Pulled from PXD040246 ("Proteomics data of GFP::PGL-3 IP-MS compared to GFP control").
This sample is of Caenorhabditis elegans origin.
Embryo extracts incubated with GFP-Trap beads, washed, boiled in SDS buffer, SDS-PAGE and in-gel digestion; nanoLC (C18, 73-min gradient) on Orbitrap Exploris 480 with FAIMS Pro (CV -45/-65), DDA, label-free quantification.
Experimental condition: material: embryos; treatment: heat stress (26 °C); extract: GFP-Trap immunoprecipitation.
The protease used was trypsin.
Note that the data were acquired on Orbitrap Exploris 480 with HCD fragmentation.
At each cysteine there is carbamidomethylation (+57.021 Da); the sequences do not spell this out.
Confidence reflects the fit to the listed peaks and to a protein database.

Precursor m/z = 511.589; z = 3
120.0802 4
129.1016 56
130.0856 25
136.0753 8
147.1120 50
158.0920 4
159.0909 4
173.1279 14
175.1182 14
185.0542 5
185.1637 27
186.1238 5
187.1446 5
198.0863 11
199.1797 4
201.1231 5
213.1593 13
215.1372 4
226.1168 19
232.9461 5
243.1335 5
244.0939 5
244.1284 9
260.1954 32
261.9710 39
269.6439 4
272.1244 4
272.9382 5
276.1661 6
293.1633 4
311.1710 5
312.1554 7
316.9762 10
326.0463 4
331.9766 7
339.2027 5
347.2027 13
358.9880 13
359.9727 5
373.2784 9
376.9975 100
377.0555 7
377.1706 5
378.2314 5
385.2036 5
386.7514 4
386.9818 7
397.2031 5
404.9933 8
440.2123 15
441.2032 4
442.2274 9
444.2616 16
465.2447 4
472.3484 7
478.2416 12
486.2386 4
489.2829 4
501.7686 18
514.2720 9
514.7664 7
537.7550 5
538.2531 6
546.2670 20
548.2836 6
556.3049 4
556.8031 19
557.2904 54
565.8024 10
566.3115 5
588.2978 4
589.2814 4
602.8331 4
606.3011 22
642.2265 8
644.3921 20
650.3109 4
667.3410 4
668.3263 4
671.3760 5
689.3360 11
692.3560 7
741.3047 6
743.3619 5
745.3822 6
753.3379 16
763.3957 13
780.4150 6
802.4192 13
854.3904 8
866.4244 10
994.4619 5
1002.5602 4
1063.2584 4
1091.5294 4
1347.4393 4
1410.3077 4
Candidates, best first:
* VLDNPQIM(ox)QMATR - confident
PTMs: oxidation on M8
Elemental formula: C63H109N19O21S2
Calculated mass: 1531.7487 Da
Bonds covered: 9 of 12
Protein: 26S proteasome non-ATPase regulatory subunit 13 (rpn-9, Q22253)
Peak annotations:
185.1637: a2
606.3011: y5
546.2670: y9++
753.3379: y6
440.2123: int LDNP
175.1182: y1
213.1593: b2
802.4192: y7-CH4SO
347.2027: y3
763.3957: b7-NH3
478.2416: y4
689.3360: y6-CH4SO
866.4244: y7
442.2274: b4
514.2720: y9-CH4SO++
780.4150: b7
538.2531: y9-NH3++ iso1
276.1661: y2
377.1706: y6++
537.7550: y9-NH3++
339.2027: int PQI
486.2386: int PQIM(ox)
667.3410: b6
589.2814: y5-NH3
1091.5294: y9
650.3109: b6-NH3
588.2978: y5-H2O
158.0920: y1-NH3